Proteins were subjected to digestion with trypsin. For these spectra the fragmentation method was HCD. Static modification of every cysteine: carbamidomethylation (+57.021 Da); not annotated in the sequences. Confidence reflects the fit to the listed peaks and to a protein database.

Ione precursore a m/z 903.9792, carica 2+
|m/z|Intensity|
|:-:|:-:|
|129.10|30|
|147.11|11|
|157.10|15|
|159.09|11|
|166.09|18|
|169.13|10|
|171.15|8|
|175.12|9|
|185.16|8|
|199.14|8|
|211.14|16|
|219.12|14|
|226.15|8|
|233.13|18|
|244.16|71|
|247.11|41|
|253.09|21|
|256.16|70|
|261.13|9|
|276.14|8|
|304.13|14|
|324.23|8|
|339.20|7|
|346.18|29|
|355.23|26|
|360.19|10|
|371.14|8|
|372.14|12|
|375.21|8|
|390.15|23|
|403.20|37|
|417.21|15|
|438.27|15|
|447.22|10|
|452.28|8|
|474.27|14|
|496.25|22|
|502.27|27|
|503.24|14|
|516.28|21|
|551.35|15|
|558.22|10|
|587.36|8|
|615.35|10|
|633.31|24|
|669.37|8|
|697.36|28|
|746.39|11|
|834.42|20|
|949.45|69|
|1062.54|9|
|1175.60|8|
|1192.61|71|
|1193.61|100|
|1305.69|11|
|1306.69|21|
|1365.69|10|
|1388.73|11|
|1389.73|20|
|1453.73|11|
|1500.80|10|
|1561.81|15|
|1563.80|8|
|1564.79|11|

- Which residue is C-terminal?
  The residue is lysine (K).

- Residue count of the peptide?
  A total of 16 residues.

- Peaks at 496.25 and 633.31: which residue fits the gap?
  The difference is 137.06, which corresponds to histidine (H), residue mass 137.06.

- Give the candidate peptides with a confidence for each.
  {"GVVVM(+15.99)IPSYVLHHDPK": "99%"}

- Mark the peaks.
  - a2, 129.10
- y1, 147.11
- b2, 157.10
- y2-H2O, 226.15
- y2, 244.16
- b3, 256.16
- int VVM(+15.99), 346.18
- b4, 355.23
- int VM(+15.99)I, 360.19
- int HHD, 390.15
- b5-CH4SO, 438.27
- int PSYV, 447.22
- a5, 474.27
- y4, 496.25
- b5, 502.27
- int LHHD, 503.24
- b6-CH4SO, 551.35
- a6, 587.36
- b6, 615.35
- y5, 633.31
- int PSYVLH, 697.36
- y6, 746.39
- y10, 1192.61
- y10 isotope, 1193.61
- y11, 1305.69
- y12-CH4SO, 1388.73
- b14, 1563.80

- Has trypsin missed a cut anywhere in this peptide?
  Count: 0.

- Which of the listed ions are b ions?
  b2, b3, b4, b5, b6 and b14.